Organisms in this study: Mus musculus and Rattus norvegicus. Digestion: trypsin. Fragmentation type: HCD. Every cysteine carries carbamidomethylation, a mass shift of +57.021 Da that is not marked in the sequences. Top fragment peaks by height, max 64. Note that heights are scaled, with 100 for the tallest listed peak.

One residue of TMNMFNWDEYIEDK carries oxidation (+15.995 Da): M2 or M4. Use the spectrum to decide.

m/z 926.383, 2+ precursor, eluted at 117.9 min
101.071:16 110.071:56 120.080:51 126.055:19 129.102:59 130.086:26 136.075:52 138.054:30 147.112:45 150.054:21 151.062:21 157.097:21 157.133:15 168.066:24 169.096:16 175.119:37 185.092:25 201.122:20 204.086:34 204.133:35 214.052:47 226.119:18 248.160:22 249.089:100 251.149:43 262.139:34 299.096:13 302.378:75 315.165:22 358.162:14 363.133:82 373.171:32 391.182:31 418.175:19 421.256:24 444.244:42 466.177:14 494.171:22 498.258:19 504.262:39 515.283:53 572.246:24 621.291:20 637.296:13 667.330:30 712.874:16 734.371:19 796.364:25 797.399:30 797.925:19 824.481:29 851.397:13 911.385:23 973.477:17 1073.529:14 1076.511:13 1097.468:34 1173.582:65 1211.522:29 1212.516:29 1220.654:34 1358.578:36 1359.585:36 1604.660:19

The site is M2, and the peptide is written TM(ox)NMFNWDEYIEDK. It is M2, and not M4, that fits b2 at 249.089 and b3 at 363.133.

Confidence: very high
Peak annotations: b2 (249.089); b3 (363.133); y1-H2O (129.102); immonium Y (136.075); immonium F (120.080); y1 (147.112); y4 (504.262); y10 13C (1359.585); y10 (1358.578); y2 (262.139); y8 (1097.468); y3-H2O (373.171); y3 (391.182); y5 (667.330); y9 13C (1212.516); y9 (1211.522); y1-NH3 (130.086); y6 (796.364); b2-CH4SO (185.092); y7 (911.385); b4 (494.171); internal IED (358.162); a4 (466.177)